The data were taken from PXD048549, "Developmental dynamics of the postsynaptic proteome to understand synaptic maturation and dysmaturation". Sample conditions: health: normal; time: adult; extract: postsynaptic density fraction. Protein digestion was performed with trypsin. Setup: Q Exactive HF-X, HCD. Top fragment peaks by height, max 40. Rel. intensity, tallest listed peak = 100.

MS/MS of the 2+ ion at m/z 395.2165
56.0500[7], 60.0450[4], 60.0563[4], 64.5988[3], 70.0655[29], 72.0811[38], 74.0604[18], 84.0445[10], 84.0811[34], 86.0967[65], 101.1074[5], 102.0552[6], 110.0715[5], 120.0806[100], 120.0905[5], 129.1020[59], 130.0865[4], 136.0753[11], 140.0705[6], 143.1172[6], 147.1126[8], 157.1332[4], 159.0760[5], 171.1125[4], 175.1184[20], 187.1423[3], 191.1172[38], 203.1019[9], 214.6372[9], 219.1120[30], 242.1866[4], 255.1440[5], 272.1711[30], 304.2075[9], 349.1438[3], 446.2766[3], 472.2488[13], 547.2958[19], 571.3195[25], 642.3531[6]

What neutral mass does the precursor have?
The m/z less the proton mass (1.00728), all multiplied by 2, is 788.418 Da.

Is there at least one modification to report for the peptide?
No modification to report.

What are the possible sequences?
  FAVAEPR (near certain, 98%)

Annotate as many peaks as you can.
120.0806	F immonium
191.1172	a2
72.0811	V immonium
272.1711	y2
219.1120	b2
70.0655	P immonium
571.3195	y5
175.1184	y1
472.2488	y4
84.0445	E-H2O immonium
642.3531	y6
102.0552	E immonium
143.1172	internal AV-CO
255.1440	y2-NH3
171.1125	internal AV